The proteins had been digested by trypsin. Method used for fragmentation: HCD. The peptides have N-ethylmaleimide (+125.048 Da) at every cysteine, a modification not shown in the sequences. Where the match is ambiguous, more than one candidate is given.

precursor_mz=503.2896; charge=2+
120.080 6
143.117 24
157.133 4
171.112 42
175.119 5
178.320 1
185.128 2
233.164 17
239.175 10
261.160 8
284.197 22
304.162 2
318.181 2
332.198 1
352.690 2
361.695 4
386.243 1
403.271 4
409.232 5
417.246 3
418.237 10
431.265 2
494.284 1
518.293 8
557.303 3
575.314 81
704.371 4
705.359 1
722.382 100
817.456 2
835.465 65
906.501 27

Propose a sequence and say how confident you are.
VALFGTLER
Estimated confidence: 99%

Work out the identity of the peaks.
imm. F = 120.080, a2 = 143.117, internal AL-CO = 157.133, b2 = 171.112, y1 = 175.119, internal AL = 185.128, internal LF-CO = 233.164, internal LF = 261.160, b3 = 284.197, y2 = 304.162, internal LFG = 318.181, internal ALF = 332.198, y6-H2O^2 = 352.690, y6^2 = 361.695, a4 = 403.271, y7-H2O^2 = 409.232, y3 = 417.246, y7^2 = 418.237, b4 = 431.265, precursor-H2O^2 = 494.284, y4 = 518.293, y5-H2O = 557.303, y5 = 575.314, y6-H2O = 704.371, y6-NH3 = 705.359, y6 = 722.382, y7-H2O = 817.456, y7 = 835.465, y8 = 906.501

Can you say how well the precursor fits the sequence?
Theoretical m/z = 503.2900, thus error = -0.8 ppm.

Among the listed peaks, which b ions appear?
b2, b3 and b4.